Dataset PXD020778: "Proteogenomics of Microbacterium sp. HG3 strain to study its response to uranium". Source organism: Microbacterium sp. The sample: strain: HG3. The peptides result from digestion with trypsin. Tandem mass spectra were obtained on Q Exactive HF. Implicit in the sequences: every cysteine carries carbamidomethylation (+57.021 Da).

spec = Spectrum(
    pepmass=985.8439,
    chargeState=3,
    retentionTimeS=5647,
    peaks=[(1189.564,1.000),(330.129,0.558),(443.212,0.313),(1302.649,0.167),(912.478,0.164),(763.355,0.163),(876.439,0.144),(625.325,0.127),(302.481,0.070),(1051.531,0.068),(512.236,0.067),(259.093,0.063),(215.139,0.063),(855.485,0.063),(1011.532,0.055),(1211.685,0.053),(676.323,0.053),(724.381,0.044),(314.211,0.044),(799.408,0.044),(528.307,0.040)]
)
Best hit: AEEILSLVGLEGQGEKLPSELSGGMQQR
Probability correct: 90%
Modifications: none | Chemical formula: C125H211N35O45S | Calculated monoisotopic mass: 2954.5019 Da | Mass error: +2.7 ppm | Matched intensity: 80% | Cleavages seen: 8 of 27 | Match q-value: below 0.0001 | Observed mass: 2954.510 Da | Order not shown by the fragments: A1-E3, L5-V8, G9-K16, P18-E20, G23-R28
Ion assignments:
259.093 → int(EE)
314.211 → int(ILS)
330.129 → b3
443.212 → b4
625.325 → b6-H2O
676.323 → y6
763.355 → y7
855.485 → b8
876.439 → y8
1189.564 → y11
1302.649 → y12